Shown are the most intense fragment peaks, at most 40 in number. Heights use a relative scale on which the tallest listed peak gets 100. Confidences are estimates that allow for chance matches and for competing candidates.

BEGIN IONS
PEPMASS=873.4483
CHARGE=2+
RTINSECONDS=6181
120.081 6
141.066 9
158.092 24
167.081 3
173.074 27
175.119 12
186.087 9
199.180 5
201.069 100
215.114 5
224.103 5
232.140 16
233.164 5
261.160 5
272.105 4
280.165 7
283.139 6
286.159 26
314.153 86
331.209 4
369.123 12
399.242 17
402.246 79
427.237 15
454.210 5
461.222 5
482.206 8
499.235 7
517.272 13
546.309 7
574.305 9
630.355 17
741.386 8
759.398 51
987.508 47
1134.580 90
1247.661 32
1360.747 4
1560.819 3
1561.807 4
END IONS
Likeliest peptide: NAPCIIFIDEIDAVGR [almost certain, 99%]
PTMs: none
Theoretical neutral mass: 1744.8818 Da
Cleavages seen: 11 of 15
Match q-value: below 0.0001
Protein's organism: Priestia megaterium
Measured neutral mass: 1744.882 Da
Order not fixed by the main ion series: N1-A2, F7-E10
Assigned peaks: {"120.081": "imm. F", "158.092": "a(2)", "173.074": "PC-28 internal", "175.119": "y(1)", "186.087": "b(2)", "201.069": "PC internal", "215.114": "y(2)-17", "232.140": "y(2)", "233.164": "IF-28 internal", "261.160": "IF internal", "272.105": "APC internal", "283.139": "b(3)", "314.153": "PCI internal", "331.209": "y(3)", "369.123": "b(4)-17", "402.246": "y(4)", "427.237": "PCII internal", "482.206": "b(5)-17", "499.235": "b(5)", "517.272": "y(5)", "574.305": "PCIIF internal", "630.355": "y(6)", "1134.580": "y(10)", "1247.661": "y(11)", "1360.747": "y(12)", "1560.819": "y(14)"}

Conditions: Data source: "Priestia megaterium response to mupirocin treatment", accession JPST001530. Derived from Priestia megaterium NBRC 15308 = ATCC 14581. Conditions of this sample: strain: NBRC 15308 (ATCC 14581). Digestion was done with trypsin. Instrument | Q Exactive.